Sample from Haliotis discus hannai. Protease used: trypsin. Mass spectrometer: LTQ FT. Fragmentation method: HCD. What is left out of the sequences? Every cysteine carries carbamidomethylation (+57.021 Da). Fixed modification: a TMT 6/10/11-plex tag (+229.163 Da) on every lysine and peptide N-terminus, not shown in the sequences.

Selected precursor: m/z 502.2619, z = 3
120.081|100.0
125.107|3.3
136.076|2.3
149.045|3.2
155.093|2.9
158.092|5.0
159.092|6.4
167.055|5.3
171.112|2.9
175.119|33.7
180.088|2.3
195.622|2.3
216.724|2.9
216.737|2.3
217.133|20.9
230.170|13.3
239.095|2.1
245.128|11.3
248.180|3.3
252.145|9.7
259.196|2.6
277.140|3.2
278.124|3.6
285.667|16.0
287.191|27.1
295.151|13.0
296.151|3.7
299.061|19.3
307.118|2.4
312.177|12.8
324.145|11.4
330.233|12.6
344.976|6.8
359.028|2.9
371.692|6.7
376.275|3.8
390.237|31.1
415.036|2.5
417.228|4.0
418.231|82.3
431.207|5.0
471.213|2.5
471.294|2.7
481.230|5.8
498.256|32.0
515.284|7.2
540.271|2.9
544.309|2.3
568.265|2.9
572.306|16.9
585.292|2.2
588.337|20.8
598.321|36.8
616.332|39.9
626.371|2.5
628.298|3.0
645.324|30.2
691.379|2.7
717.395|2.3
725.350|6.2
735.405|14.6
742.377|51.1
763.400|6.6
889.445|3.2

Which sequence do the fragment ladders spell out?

Precursor neutral mass is 1503.764 Da (m/z 502.2619, charge state 3+).

y-ion ladder, read starting at the C-terminus, from H2O plus a proton (19.018):
y1 175.119: +156.101 = R
y2 312.177: +137.058 = H
y3 498.256: +186.079 = W
y4 645.324: +147.068 = F
y5 742.377: +97.053 = P
y6 889.445: +147.068 = F
Step from the final y ion to the whole peptide (MH+): 615.33 = a stretch of undetermined residues

b ladder, starting at 1.007 for a proton, read from the N-terminus:
b1 287.191: +286.184 = G with the terminal +229.16
b2 418.231: +131.040 = M
b3 515.284: +97.053 = P
b4 616.332: +101.048 = T
b5 763.400: +147.068 = F

The matched peptide reads GMPTFPFWHR and has a calculated mass of 1503.765 Da.

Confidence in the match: confident, 99%
Annotated peaks: 120.081 = imm(F), 158.092 = y1-NH3, 159.092 = imm(W), 175.119 = y1, 217.133 = internal-FP-CO, 230.170 = whole tag, 245.128 = internal-FP, 259.196 = a1, 287.191 = b1, 295.151 = y2-NH3, 296.151 = internal-WH-CO, 312.177 = y2, 324.145 = internal-WH, 371.692 = y5^2+, 390.237 = a2, 418.231 = b2, 431.207 = internal-PFW, 471.213 = internal-FWH, 481.230 = y3-NH3, 498.256 = y3, 515.284 = b3, 568.265 = internal-PFWH, 588.337 = a4, 598.321 = b4-H2O, 616.332 = b4, 628.298 = y4-NH3, 645.324 = y4, 725.350 = y5-NH3, 735.405 = a5, 742.377 = y5, 763.400 = b5, 889.445 = y6